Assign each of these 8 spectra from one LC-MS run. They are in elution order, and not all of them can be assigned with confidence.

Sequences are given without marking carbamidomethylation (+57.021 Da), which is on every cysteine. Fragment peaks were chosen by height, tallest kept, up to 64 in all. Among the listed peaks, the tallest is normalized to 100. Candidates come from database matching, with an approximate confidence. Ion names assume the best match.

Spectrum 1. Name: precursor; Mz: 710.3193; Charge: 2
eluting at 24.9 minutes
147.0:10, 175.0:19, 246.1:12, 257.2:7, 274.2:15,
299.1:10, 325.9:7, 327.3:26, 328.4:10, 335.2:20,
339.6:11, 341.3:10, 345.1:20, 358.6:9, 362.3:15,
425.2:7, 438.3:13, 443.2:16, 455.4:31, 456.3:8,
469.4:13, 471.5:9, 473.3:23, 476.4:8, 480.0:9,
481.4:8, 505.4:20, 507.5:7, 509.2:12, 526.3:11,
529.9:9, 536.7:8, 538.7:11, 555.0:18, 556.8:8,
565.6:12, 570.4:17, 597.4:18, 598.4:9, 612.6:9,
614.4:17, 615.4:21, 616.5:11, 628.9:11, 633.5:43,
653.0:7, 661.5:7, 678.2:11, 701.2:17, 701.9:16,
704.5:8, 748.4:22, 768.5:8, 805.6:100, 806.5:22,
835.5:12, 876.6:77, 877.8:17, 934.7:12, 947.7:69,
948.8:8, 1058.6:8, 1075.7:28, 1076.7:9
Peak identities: 175.0 y1 +R, 335.2 y2 +C, 505.4 y4 +GL, 633.5 y5 +Q, 748.4 y6 +D, 805.6 y7 +G, 876.6 y8 +A, 947.7 y9 +A, 1075.7 y10 +Q, 274.2 b3 +TN[Deamidated]G, 345.1 b4 +A, 473.3 b5 +Q, 1058.6 y10-NH3, 257.2 b3-NH3, 327.3 b4-H2O, 455.4 b5-H2O, 526.3 b6-H2O, 597.4 b7-H2O, 246.1 a3, 615.4 b7 or y5-H2O, 806.5 y7 isotope, 877.8 y8 isotope, 948.8 y9 isotope, 1076.7 y10 isotope
Ranked matches: {"TN[Deamidated]GAQAAGDQGLCR": "98%"}
Bond coverage: 10 of 13; Source protein: Uncharacterized protein (BK022_23385, A0A1S1P0S4); Location: 20-33; Precursor neutral mass: 1418.624 Da

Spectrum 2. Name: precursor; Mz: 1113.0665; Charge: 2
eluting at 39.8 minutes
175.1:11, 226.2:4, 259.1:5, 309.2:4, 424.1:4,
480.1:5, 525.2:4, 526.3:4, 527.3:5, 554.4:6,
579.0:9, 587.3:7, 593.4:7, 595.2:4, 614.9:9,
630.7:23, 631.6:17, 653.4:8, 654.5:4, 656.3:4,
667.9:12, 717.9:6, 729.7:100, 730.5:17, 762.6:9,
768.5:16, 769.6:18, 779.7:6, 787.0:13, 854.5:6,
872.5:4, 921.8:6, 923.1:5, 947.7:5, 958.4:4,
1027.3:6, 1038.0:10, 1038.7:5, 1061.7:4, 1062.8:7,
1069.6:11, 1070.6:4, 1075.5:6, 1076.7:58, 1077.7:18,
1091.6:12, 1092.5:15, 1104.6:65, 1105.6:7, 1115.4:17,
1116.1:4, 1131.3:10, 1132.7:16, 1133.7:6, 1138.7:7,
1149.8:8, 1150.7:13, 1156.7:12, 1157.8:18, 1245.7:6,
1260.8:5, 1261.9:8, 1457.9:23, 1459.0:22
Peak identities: 175.1 y1 +R, 1156.7 y11, 579.0 y11^2, 1457.9 y14 +SVD, 729.7 y14^2, 787.0 y15^2 +N[Deamidated], 554.4 b6, 653.4 b7 +V, 768.5 b8 +N[Deamidated], 1069.6 b11 +SVD, 1038.7 y10-NH3, 1138.7 y11-H2O, 1104.6 p-H2O^2, 654.5 b7 isotope, 1070.6 b11 isotope, 1459.0 y14 isotope
Ranked matches: {"GPQVTAVN[Deamidated]SVDTSTAEAAPPRR": "30%"}
Precursor neutral mass: 2224.118 Da

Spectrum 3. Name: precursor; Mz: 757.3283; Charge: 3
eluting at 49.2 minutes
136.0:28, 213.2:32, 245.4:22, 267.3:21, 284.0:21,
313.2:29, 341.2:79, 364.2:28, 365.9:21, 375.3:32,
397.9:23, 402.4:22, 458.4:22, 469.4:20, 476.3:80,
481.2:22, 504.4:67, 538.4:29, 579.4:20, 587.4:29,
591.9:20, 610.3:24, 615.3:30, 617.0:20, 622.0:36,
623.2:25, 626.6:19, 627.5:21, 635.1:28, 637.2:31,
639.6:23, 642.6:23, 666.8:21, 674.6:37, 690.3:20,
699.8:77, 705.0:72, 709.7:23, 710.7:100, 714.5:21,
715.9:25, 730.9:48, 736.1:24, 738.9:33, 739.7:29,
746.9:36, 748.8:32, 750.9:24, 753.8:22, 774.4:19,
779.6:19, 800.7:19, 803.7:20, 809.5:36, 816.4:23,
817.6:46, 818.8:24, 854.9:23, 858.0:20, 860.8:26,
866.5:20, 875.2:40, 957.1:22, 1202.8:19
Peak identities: 375.3 y3 +ISR, 538.4 y4 +Y, 639.6 y5 +T, 809.5 y15^2, 875.2 y16^2 +M, 816.4 b16^2, 341.2 b4-H2O, 858.0 b17-H2O^2, 710.7 y13^2 or y6, 714.5 b14-H2O^2 or y20^3, 136.0 immonium Y
Ranked matches: {"EN[Deamidated]GGYMTPHEAAGEDATYISR": "85%"}
Bond coverage: 5 of 20; Precursor neutral mass: 2268.963 Da

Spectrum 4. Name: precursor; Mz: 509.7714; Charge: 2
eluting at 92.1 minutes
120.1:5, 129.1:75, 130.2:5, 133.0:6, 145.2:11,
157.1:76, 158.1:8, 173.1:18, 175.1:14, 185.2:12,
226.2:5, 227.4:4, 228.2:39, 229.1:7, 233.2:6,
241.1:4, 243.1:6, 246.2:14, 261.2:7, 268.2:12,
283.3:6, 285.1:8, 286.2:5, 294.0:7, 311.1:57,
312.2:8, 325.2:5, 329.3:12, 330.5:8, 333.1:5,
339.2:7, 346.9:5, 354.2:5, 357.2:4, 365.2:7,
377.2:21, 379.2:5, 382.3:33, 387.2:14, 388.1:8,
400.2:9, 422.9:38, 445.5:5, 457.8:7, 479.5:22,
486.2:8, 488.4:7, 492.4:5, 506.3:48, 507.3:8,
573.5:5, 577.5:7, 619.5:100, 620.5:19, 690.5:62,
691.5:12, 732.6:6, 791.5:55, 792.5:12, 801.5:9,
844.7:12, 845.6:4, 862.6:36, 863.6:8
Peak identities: 175.1 y1 +R, 246.2 y2 +A, 377.2 y3 +M, 506.3 y4 +E, 619.5 y5 +L, 690.5 y6 +A, 791.5 y7 +T, 862.6 y8 +A, 157.1 b1 +[Carbamyl]-L, 228.2 b2 +A, 329.3 b3 +T, 400.2 b4 +A, 488.4 y4-H2O, 382.3 b4-H2O, 129.1 a1, 844.7 b8 or y8-H2O, 507.3 y4 isotope, 620.5 y5 isotope, 691.5 y6 isotope, 792.5 y7 isotope, 863.6 y8 isotope
Ranked matches: {"[Carbamyl]-LATALEMAR": "90%"}
Bond coverage: 8 of 8; Source protein: Response regulator (BK022_19135, A0A1S1P2M2); Location: 46-54; Precursor neutral mass: 1017.528 Da

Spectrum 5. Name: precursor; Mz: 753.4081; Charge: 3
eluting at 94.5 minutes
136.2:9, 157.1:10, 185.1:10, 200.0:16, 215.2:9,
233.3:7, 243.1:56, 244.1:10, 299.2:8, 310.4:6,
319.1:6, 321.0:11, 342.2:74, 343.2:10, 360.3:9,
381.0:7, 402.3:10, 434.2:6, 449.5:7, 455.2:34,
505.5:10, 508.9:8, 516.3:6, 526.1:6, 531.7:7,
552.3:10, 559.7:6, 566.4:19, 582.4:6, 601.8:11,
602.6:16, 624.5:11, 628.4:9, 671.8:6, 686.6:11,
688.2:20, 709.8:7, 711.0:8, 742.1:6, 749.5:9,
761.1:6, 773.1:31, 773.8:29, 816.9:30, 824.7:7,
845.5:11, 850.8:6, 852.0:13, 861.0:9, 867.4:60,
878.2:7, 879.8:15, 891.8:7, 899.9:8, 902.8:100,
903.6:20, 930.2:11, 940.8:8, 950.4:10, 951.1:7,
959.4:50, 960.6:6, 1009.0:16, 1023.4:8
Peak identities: 628.4 y5, 449.5 y7^2 +LR, 566.4 y9^2 +AY, 688.2 y11^2 +QD, 773.1 y13^2 +GL, 816.9 y14^2 +S, 867.4 y15^2 +T, 902.8 y16^2 +A, 959.4 y17^2 +L, 1009.0 y18^2 +V, 243.1 b2 +[Carbamyl]-AQ, 342.2 b3 +V, 455.2 b4 +L, 526.1 b5 +A, 157.1 y1-H2O, 215.2 a2, 136.2 immonium Y
Ranked matches: {"[Carbamyl]-AQVLATSGLQDAYLRPVAWR": "85%"}
Bond coverage: 10 of 19; Source protein: Branched-chain-amino-acid aminotransferase (ilvE, A0A1P8QTZ3); Location: 84-103; Precursor neutral mass: 2257.202 Da

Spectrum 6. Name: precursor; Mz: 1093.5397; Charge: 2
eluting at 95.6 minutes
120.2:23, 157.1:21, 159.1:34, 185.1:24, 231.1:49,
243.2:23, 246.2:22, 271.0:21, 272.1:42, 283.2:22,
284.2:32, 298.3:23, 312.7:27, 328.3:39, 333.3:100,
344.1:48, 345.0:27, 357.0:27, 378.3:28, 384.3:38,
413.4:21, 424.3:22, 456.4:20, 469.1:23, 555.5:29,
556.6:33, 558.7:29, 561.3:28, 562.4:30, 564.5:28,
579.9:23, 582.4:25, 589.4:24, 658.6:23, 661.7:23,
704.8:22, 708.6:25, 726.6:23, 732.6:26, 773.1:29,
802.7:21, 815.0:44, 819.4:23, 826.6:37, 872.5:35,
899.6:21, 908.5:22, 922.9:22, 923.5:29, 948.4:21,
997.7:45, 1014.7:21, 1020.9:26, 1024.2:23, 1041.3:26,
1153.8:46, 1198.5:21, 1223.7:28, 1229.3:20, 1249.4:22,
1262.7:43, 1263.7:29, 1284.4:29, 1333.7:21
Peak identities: 333.3 y2 +WK, 561.3 y4 +ID, 1262.7 y10, 231.1 b2 +MV, 344.1 b3 +I, 923.5 b8, 120.2 immonium F, 159.1 immonium W, 1263.7 y10 isotope
Ranked matches: {"MVIVDIDHPDVENFIDWK isolated at M+1": "65%"}
Precursor neutral mass: 2185.065 Da (M+1 peak)

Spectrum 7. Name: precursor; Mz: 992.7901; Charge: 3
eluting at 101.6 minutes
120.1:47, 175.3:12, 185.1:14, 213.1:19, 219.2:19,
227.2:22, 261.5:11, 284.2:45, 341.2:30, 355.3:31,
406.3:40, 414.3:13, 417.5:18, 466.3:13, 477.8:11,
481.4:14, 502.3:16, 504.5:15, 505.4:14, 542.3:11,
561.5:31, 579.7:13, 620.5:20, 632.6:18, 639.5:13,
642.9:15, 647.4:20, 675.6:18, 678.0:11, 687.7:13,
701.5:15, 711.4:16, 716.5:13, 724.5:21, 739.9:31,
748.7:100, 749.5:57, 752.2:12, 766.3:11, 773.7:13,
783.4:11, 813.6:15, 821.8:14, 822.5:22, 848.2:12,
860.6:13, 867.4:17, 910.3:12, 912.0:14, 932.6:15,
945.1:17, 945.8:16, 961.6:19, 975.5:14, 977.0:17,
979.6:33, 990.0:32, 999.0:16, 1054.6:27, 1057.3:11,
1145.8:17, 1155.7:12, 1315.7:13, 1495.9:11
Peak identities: 175.3 y1 +R, 406.3 y3 +AC, 620.5 y5 +DV, 749.5 y6 +E, 1054.6 y9 +GTF, 1155.7 y10 +T, 748.7 y13^2 +PEN, 821.8 y14^2 +F, 999.0 y18^2, 561.5 b6, 979.6 b10, 990.0 b20^2, 961.6 b19^2 or b10-H2O, 120.1 immonium F
Ranked matches: {"FGAGLDTFAVPDAAFPENTGTFEDVACR isolated at M+1": "90%"}
Bond coverage: 11 of 27; Source protein: Formylmethanofuran dehydrogenase subunit A (Mext_1826, A0ABF7PFH0); Location: 520-547; Precursor neutral mass: 2975.348 Da (M+1 peak)

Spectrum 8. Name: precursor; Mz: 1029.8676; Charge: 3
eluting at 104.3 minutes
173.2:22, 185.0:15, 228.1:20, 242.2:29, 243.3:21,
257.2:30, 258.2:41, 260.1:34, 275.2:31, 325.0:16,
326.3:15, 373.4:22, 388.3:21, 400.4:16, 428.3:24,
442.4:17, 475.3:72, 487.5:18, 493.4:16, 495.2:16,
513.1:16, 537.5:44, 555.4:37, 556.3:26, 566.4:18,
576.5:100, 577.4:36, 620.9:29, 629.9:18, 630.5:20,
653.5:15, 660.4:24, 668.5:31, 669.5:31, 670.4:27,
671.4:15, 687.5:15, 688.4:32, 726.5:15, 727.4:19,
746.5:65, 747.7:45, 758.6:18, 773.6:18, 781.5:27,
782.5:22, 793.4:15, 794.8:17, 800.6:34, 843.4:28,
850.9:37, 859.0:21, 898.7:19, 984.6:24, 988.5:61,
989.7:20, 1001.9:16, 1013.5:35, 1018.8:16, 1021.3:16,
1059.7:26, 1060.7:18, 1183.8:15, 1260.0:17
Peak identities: 275.2 y2 +QK, 388.3 y3 +I, 475.3 y4 +S, 576.5 y5 +T, 746.5 y7 +GI, 988.5 y9 +NQ, 1059.7 y10 +A, 629.9 y12^2 +QA, 260.1 b3 +SGD, 687.5 b7, 859.0 b17^2, 257.2 y2-H2O, 242.2 b3-H2O, 577.4 y5 isotope, 1060.7 y10 isotope
Ranked matches: {"SGDLNSLLDSISN[Deamidated]GIQTIQAANQGITSIQK": "70%", "SGDLNSLLDSISNGIQTIQAAN[Deamidated]QGITSIQK": "5%"}
Precursor neutral mass: 3086.581 Da

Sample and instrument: Species sampled: Methylorubrum extorquens PA1. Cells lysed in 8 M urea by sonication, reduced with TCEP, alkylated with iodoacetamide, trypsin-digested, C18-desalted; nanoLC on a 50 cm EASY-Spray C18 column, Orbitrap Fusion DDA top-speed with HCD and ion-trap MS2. The sample: strain: PA1; material: bacterial cells. Enzyme used for proteolysis: trypsin. Mass spectrometer: Orbitrap Fusion. Fragmentation method: HCD. Fragment m/z values are accurate only to about 0.5.